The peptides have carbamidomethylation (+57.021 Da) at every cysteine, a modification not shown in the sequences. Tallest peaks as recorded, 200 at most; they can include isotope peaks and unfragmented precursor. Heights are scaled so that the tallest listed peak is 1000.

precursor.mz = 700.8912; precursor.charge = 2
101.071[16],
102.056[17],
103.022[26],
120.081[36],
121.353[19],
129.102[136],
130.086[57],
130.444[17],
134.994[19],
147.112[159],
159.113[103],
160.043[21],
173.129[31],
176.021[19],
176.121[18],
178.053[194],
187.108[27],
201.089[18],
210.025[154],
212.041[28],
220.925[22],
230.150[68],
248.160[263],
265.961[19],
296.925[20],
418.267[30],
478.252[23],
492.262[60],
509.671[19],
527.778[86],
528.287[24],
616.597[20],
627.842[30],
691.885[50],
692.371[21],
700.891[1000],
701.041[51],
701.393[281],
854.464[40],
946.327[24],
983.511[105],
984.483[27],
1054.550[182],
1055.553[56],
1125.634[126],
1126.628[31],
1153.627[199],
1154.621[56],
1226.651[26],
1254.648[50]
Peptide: VGGLRELEEAVTK [0.90]
Mods: none
Elemental formula: C60H105N17O21
Calculated monoisotopic mass: 1399.7671 Da
Intensity explained: 72%
Precursor neutral mass: 1399.768 Da
Peak assignments:
  102.06 imm(E)
  129.10 a2
  130.09 y1-NH3
  147.11 y1
  230.15 y2-H2O
  248.16 y2
  418.27 y4
  492.26 b9 2+
  527.78 b10 2+
  627.84 b12 2+
  691.89 precursor-H2O 2+
  692.37 precursor-NH3 2+
  700.89 precursor 2+
  701.39 precursor 2+ isotope
  854.46 b8
  983.51 b9
  1054.55 b10
  1055.55 b10 isotope
  1153.63 b11
  1154.62 b11 isotope
  1226.65 y11-H2O
  1254.65 b12

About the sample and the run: The sample was obtained from Arabidopsis thaliana. Sample conditions: material: flowers, immunoprecipitated. Digestion enzyme: trypsin. The data come from Q Exactive.